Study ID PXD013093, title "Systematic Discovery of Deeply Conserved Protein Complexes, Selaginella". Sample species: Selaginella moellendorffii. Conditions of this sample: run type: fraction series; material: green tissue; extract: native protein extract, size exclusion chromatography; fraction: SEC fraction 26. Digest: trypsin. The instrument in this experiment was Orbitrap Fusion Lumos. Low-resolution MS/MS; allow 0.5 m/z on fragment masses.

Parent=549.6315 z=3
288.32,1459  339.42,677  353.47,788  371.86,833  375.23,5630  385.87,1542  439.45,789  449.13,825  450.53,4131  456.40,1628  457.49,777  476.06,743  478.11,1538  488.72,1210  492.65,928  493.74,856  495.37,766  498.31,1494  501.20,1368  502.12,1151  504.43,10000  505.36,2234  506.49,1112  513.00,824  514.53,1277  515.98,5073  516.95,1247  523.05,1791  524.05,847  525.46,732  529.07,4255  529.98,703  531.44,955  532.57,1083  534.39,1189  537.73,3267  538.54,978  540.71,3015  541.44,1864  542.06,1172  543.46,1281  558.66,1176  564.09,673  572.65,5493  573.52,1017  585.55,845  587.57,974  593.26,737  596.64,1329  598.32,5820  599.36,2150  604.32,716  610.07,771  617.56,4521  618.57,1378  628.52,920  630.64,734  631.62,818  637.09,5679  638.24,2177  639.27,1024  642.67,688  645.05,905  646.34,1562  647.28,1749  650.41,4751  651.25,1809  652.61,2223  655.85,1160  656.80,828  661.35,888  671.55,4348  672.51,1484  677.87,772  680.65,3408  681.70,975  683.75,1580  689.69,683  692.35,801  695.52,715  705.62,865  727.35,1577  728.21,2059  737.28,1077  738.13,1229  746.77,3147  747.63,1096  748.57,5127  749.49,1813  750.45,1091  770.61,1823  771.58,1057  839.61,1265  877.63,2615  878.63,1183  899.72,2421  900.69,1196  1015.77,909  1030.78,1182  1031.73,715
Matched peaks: y_2 +IR at 288.32 | y_4 +ES at 504.43 | y_5 +L at 617.56 | y_6 +M at 748.57 | y_7 +E at 877.63 | y_10 2+ +SQV at 596.64 | y_12 2+ +VV at 695.52 | b_4 at 456.40 | b_5 +S at 543.46 | b_6 +Q at 671.55 | b_7 +V at 770.61 | b_7 2+ at 385.87 | b_8 +E at 899.72 | b_8 2+ at 450.53 | b_9 +M at 1030.78 | b_9 2+ at 515.98 | b_10 2+ +L at 572.65 | b_11 2+ +E at 637.09 | b_12 2+ +S at 680.65 | b_13 2+ +I at 737.28 | b_3-H2O at 339.42 | b_5-H2O at 525.46 | y_4 isotope at 505.36 | y_5 isotope at 618.57 | b_6 isotope at 672.51 | y_6 isotope at 749.49 | b_7 isotope at 771.58 | y_7 isotope at 878.63 | b_8 isotope at 900.69 | b_9 isotope at 1031.73
Peptide call: KEVVSQVEMLESIR
Conf.: very strong
Other candidates: none close
Mods: none | Calculated mass: 1645.8709 Da | Precursor error: +1.1 ppm | Share of listed intensity explained: 43% | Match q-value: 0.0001 | From protein: NmrA-like domain-containing protein (SELMODRAFT_97487, D8RMR4) | Protein positions: 243-256 | Taxon: Selaginella moellendorffii | Measured neutral mass: 1645.873 Da | Order taken from the database: K1-E2